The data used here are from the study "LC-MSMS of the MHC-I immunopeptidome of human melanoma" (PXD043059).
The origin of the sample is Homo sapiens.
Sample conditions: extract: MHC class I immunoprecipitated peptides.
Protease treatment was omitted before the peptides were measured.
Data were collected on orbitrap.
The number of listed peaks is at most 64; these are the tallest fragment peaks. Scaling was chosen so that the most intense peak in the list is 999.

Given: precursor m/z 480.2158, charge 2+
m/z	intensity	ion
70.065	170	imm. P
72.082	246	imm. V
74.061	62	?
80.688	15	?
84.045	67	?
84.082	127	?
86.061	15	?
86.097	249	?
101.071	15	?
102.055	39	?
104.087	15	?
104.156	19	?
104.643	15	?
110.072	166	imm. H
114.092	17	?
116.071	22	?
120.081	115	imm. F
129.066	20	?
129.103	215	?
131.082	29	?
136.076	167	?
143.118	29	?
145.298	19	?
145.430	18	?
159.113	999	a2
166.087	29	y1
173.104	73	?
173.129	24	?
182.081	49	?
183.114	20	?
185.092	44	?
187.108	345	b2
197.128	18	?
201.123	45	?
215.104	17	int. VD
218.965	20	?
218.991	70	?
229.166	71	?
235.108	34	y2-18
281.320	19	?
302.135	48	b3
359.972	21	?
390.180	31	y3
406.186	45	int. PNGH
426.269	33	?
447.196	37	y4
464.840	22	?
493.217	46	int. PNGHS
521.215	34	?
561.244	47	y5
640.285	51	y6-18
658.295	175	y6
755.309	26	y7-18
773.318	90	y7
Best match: SVDPNGHSF
Certainty: 99%
Chemical formula: C41H58N12O15
Intensity explained: 61%
Bond coverage: 6 of 8
Species: Homo sapiens
Order not shown by the fragments: S1-V2, H7-S8